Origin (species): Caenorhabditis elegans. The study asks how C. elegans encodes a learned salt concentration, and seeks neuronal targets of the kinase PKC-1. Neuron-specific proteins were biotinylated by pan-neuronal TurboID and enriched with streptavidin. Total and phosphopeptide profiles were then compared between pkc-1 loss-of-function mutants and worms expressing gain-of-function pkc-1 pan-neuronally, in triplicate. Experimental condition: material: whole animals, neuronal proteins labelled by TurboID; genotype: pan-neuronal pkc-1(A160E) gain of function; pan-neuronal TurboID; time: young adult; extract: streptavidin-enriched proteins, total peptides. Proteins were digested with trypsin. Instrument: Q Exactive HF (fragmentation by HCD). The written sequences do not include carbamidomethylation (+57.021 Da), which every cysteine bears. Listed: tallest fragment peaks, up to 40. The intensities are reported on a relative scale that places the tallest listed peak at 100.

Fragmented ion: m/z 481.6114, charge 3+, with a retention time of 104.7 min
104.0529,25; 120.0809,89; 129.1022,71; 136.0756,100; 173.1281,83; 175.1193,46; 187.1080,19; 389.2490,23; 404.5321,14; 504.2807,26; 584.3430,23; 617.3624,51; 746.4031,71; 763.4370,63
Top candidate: NKELVIELDTLR
Probability correct: 99%
Elemental formula: C63H111N17O21
Explained intensity: 34%
Backbone bonds with an ion: 6 of 11
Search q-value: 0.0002
Source protein: Intermediate filament protein ifb-2 (ifb-2, Q19286)
Protein's organism: Caenorhabditis elegans
Measured neutral mass: 1441.812 Da
Fragment matches:
104.0529,25 <n/a>; 120.0809,89 <n/a>; 129.1022,71 <n/a>; 136.0756,100 <n/a>; 173.1281,83 <n/a>; 175.1193,46 <y1>; 187.1080,19 <n/a>; 389.2490,23 <y3>; 404.5321,14 <n/a>; 504.2807,26 <y4>; 584.3430,23 <b5>; 617.3624,51 <y5>; 746.4031,71 <y6>; 763.4370,63 <n/a>